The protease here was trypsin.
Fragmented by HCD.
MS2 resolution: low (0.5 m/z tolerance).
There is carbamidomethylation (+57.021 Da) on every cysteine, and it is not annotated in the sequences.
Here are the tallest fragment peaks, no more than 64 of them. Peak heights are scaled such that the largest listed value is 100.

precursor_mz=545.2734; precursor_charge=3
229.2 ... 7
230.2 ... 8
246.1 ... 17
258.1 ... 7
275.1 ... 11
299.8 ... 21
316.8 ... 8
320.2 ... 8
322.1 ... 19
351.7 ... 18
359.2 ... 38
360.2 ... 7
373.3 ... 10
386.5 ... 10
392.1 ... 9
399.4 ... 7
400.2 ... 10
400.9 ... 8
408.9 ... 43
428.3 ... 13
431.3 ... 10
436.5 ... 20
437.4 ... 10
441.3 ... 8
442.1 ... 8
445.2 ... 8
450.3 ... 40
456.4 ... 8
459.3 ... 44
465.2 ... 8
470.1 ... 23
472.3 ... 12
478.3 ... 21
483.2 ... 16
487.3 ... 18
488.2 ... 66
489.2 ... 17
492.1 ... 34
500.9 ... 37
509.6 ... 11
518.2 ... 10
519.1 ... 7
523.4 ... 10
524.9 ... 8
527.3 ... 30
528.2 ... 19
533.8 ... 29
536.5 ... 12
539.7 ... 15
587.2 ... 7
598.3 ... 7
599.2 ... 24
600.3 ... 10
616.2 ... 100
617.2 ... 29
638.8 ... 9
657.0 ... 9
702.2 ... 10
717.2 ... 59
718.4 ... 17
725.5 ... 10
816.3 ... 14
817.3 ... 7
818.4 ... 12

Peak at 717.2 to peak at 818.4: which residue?
The gap amounts to 101.2; the matching residue is threonine (T) at residue mass 101.0.

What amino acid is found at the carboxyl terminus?
Arginine (R)

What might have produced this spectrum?
ALHHQDNTTQEIAR
Estimated confidence: 0.99
Also possible: none close

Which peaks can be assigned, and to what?
230.2 [b4(2+)] | 246.1 [y2] | 322.1 [b3] | 351.7 [b6(2+)] | 359.2 [y3] | 360.2 [y3 iso1] | 408.9 [b7(2+)] | 441.3 [b4-H2O] | 450.3 [b8-H2O(2+)] | 459.3 [b8(2+)] | 488.2 [y4] | 489.2 [y4 iso1] | 500.9 [b9-H2O(2+)] | 587.2 [b5] | 598.3 [y5-H2O] | 616.2 [y5] | 617.2 [y5 iso1] | 657.0 [y11(2+)] | 717.2 [y6] | 718.4 [y6 iso1] | 725.5 [y12(2+)] | 816.3 [b7] | 817.3 [b7 iso1] | 818.4 [y7]

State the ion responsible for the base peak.
Ion y5 is the peak at m/z 616.2: the last 5 residues (QEIAR), charge 1+.

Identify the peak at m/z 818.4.
The ion y7 gives the peak at m/z 818.4; it corresponds to the last 7 residues (TTQEIAR), charge 1+.

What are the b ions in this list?
b3, b4, b5, b6, b7 and b8.